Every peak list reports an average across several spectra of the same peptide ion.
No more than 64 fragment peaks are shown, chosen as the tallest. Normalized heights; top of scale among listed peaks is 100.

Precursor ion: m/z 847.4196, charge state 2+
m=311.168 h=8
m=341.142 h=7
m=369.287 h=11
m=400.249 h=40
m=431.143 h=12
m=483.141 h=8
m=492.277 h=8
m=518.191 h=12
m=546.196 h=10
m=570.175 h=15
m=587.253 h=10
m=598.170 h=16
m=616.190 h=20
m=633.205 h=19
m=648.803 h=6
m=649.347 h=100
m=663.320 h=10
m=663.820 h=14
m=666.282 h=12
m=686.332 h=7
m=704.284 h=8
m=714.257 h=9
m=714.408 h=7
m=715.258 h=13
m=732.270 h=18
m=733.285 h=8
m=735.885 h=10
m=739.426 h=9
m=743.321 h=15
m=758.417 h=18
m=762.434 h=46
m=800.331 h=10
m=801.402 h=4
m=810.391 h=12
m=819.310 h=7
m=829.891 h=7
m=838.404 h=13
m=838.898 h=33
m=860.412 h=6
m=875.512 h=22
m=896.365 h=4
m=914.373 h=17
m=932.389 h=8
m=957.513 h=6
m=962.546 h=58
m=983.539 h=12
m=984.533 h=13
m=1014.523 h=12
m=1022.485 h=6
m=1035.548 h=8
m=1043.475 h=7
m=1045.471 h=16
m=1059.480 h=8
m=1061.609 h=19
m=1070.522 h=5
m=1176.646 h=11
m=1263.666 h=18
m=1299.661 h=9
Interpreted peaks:
m/z 649.35: y5
m/z 762.43: y6 +L
m/z 875.51: y7 +L
m/z 962.55: y8 +S
m/z 1061.61: y9 +V
m/z 1176.65: y10 +D
m/z 1263.67: y11 +S
m/z 431.14: b3 +WDE
m/z 518.19: b4 +S
m/z 633.21: b5 +D
m/z 732.27: b6 +V
m/z 819.31: b7 +S
m/z 932.39: b8 +L
m/z 1045.47: b9 +L
m/z 714.26: b6-H2O
m/z 914.37: b8-H2O
m/z 704.28: a6
m/z 838.40: parent-H2O++
m/z 838.90: parent-NH3++
m/z 733.29: b6 M+1
Candidate: WDESDVSLLPEYLK
Match probability: 0.99
PTMs: none | Formula: C78H116N16O26 | Calculated mass: 1692.8247 Da | From protein: Tau-cadinol synthase (TPS7, Q5GJ59) | Position in protein: 325-338 | Residues the ladder does not order: W1-E3, P10-K14

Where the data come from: Species: Zea mays. Fragmentation | CID.